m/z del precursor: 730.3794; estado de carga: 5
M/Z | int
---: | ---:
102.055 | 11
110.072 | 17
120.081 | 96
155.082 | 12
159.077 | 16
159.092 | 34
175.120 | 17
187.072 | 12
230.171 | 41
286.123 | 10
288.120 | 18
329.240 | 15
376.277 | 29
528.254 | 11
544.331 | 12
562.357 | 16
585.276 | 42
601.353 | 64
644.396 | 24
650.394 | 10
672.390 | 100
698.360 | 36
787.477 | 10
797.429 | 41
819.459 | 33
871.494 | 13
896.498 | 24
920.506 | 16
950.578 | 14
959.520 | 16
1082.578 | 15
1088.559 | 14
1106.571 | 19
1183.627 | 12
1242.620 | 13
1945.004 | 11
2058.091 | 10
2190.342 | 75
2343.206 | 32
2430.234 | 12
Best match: [TMT6plex]-VTNGAFTGEISPGMIK[TMT6plex]DC[Carbamidomethyl]GATWVVLGHSER (prob. 99%)
PTMs: a TMT 6/10/11-plex tag on the N-terminus, a TMT 6/10/11-plex tag on K16 and carbamidomethylation on C18
Formula: C154[13C]8H257N41[15N]2O48S2
Calculated monoisotopic mass: 3646.8642 Da
Explained intensity: 77%
Bond coverage: 15 of 29
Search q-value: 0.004
From protein: Triosephosphate isomerase (TPI1, P60174)
Neutral mass: 3646.861 Da
Annotation: y1 (175.12); y4 (528.25); y5 (585.28); y6 (698.36); y7 (797.43); y8 (896.50); y9 (1082.58); y10 (1183.63); b1 (329.24); b3 (544.33); b4 (601.35); b5 (672.39); b6 (819.46); b7 (920.51); b9 (1106.57); b8-H2O (959.52); b9-H2O (1088.56); a5 (644.40); int PG (155.08); int TG (159.08); int GE (187.07); int PGM (286.12); int TGE (288.12); int PGMIK[TMT6plex]D (871.49); Imm-E (102.06); Imm-H (110.07); Imm-F (120.08); Imm-W (159.09); tag ion (230.17)

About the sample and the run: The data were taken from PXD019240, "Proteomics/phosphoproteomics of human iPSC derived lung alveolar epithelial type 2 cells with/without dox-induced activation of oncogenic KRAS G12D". Sample from Homo sapiens. The sample: strain: iPSC line with NKX2-1 GFP and SFTPC tdTomato reporters; material: iPSC-derived alveolar epithelial type 2 cells; genotype: doxycycline-inducible KRAS G12D in AAVS1; extract: whole proteome; tmt mix: doxycycline vs vehicle. Digest: trypsin. The instrument used was Q Exactive HF-X. The peak lists were processed by MaxQuant, which moves fragments of known charge to their 1+ m/z.